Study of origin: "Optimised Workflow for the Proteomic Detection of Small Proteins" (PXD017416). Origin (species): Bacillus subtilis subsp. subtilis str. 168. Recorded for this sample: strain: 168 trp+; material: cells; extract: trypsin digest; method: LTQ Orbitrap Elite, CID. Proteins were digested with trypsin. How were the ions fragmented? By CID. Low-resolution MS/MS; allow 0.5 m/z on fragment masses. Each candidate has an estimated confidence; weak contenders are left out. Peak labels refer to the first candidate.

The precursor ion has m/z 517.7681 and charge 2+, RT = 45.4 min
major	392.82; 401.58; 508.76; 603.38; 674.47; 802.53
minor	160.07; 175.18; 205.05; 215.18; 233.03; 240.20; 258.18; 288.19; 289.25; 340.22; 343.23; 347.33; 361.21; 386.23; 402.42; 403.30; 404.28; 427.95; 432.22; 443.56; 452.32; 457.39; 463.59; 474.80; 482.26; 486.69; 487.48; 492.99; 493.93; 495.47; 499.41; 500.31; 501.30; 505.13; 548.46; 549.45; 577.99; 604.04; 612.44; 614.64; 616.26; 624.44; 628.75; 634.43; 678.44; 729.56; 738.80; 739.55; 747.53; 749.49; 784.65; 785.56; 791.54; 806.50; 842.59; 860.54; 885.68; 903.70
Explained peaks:
ion	m/z
y1	175.18
b2-18	215.18
b2	233.03
y2	288.19
b3-18	343.23
b3	361.21
y7-18^2+	392.82
y7^2+ or y3	401.58
a4	404.28
b4	432.22
y8^2+	452.32
y4-17	499.41
parent-18^2+	508.76
y5	603.38
b6-18	616.26
b6	634.43
y6	674.47
b7	747.53
y7-17	785.56
y7	802.53
b8	860.54
y8	903.70
Top hit: MTQASDIIR
Probability: 99%
Modifications: none
Formula: C42H75N13O15S
Mass error: -0.9 ppm
Intensity explained: 75%
Cleavages seen: 7 of 8
Protein: Lactate utilization protein C (lutC, O32259)
Species: Bacillus subtilis
Observed mass: 1033.522 Da